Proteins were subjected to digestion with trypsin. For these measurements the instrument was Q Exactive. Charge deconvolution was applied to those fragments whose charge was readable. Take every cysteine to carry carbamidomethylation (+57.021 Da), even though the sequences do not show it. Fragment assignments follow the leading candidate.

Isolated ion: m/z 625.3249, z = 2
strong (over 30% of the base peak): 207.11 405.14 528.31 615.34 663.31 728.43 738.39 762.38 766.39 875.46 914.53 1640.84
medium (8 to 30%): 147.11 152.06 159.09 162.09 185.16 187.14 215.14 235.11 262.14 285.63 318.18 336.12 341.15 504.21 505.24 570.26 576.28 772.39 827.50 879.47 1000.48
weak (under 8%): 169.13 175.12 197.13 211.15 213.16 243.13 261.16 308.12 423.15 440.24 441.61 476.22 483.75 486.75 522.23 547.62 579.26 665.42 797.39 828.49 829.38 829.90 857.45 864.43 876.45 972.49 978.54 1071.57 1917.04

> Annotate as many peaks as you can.
y1: 147.11
y2: 261.16
y3: 318.18
y5: 528.31
y6: 615.34
y7: 728.43
y8: 827.50
y9: 914.53
b3: 336.12
b4: 423.15
b4-H2O: 405.14
b5-H2O: 504.21
a3: 308.12

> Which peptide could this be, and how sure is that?
DGYSVISPIGNK - firm

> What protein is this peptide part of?
Periodic tryptophan protein 2 homolog (F55F8.3, P91341), residues 25 to 36.